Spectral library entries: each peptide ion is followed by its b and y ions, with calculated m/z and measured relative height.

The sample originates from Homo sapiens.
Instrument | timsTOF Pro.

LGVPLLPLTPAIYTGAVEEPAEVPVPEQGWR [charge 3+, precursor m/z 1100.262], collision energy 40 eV
593.402 (59) b6+
682.852 (81) y12++
772.374 (27) y6+
803.539 (76) b8+
811.894 (47) y14++
904.587 (29) b9+
968.495 (54) y8+
1067.563 (35) y9+
1072.677 (13) b11+
1196.606 (54) y10+
1364.696 (100) y12+

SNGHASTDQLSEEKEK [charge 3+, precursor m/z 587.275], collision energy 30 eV
385.657 (52) b8++
404.250 (70) y3+
449.686 (27) b9++
533.293 (46) y4+
554.232 (28) b6+
655.279 (42) b7+
662.336 (53) y5+
749.368 (100) y6+
751.360 (42) y13++
770.306 (17) b8+
779.871 (48) y14++
862.452 (73) y7+
898.365 (100) b9+
990.510 (32) y8+
1364.654 (30) y12+

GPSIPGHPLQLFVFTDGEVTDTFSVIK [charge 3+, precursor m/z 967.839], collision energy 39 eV
355.198 (62) b4+
446.297 (72) y4+
622.843 (92) b12++
672.377 (100) b13++
694.413 (86) y6+
745.911 (47) b14++
779.885 (72) y14++
796.435 (55) b15++
809.440 (54) y7+
853.949 (53) b16++
902.954 (62) y16++
910.488 (83) y8+
984.526 (10) b10+
996.515 (54) b19++
1009.556 (37) y9+
1195.620 (55) y11+
1228.610 (98) b23++
1244.679 (35) b12+
1411.695 (18) y13+

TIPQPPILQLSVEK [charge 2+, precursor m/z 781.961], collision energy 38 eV
215.139 (100) b2+
462.256 (48) y4+
575.340 (41) y5+
703.398 (27) y6+
816.483 (29) y7+
929.567 (10) y8+
1026.619 (17) y9+
1123.672 (37) y10+
1348.783 (37) y12+

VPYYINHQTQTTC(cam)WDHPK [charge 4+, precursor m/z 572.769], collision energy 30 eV
381.224 (50) y3+
421.684 (74) y6++
496.251 (81) y4+
522.732 (94) y8++
636.339 (63) b5+
682.331 (50) y5+
701.314 (79) y11++
826.865 (51) y13++
842.361 (100) y6+
883.407 (89) y14++
943.409 (43) y7+
964.939 (50) y15++
1044.457 (44) y8+
1046.471 (27) y16++

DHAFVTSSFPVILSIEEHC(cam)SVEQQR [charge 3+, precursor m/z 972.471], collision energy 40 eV
253.093 (61) b2+
471.199 (95) b4+
522.238 (89) y8++
560.279 (24) y4+
570.267 (86) b5+
671.315 (41) b6+
746.379 (56) y6+
758.347 (75) b7+
864.423 (51) y14++
906.410 (69) y7+
962.483 (52) y16++
1005.502 (75) b18++
1043.469 (51) y8+
1079.533 (42) y18++
1173.573 (100) y20++
1223.108 (54) y21++
1296.642 (86) y22++
1414.638 (37) y11+

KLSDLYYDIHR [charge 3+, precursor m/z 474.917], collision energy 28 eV
425.262 (100) y3+
444.245 (95) b4+
540.289 (73) y4+
557.329 (51) b5+
703.352 (46) y5+
866.416 (58) y6+
998.483 (25) b8+

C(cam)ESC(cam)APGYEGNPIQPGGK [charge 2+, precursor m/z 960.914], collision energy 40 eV
358.208 (55) y4+
486.267 (84) y5+
537.143 (100) b4+
608.180 (48) b5+
696.404 (47) y7+
810.447 (53) y8+
867.468 (50) y9+
925.318 (24) b8+
996.511 (85) y10+
1054.360 (55) b9+
1159.574 (19) y11+
1216.596 (62) y12+
1225.425 (48) b11+
1313.648 (59) y13+
1384.686 (32) y14+
1563.620 (32) b14+

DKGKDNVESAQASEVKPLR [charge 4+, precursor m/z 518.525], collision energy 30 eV
385.256 (55) y3+
414.751 (37) y7++
429.246 (42) b4+
450.269 (28) y8++
513.351 (44) y4+
544.273 (21) b5+
593.333 (81) y11++
612.419 (28) y5+
658.315 (23) b6+
707.388 (85) y13++
730.337 (28) b14++
741.462 (26) y6+
757.384 (21) b7+
828.494 (100) y7+
892.445 (18) b17++
899.531 (60) y8+
973.458 (43) b9+
1027.589 (26) y9+

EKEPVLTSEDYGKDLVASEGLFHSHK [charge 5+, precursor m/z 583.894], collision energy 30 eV
258.145 (61) b2+
371.204 (67) y3+
521.259 (83) y9++
556.778 (69) y10++
583.309 (48) b5+
696.393 (31) b6+
768.415 (36) y6+
784.415 (67) y14++
812.926 (75) y15++
825.437 (44) y7+
937.973 (30) b17++
1041.511 (42) y9+
1112.548 (100) y10+

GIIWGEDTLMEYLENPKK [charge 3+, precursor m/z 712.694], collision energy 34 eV
284.197 (51) b3+
372.261 (33) y3+
446.250 (39) y7++
470.276 (100) b4+
486.303 (66) y4+
615.346 (30) y5+
632.834 (36) y10++
656.340 (19) b6+
683.358 (47) y11++
728.430 (58) y6+
740.871 (28) y12++
805.393 (29) y13++
833.903 (83) y14++
891.493 (44) y7+
926.943 (61) y15++
983.485 (33) y16++
985.499 (28) b9+
1020.536 (30) y8+
1151.577 (24) y9+
1264.661 (20) y10+
1365.708 (42) y11+
1480.735 (19) y12+
1521.729 (16) b13+
1609.778 (4) y13+

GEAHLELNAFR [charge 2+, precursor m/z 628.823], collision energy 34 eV
395.167 (50) b4+
508.251 (50) b5+
620.352 (35) y5+
637.294 (40) b6+
749.394 (84) y6+
750.378 (53) b7+
862.478 (78) y7+
935.458 (55) b9+
999.537 (100) y8+

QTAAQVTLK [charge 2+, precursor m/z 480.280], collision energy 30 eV
260.197 (45) y2+
301.151 (45) b3+
361.245 (64) y3+
372.188 (84) b4+
460.313 (90) y4+
588.372 (36) y5+
659.409 (63) y6+
730.446 (100) y7+
813.446 (46) b8+
831.493 (47) y8+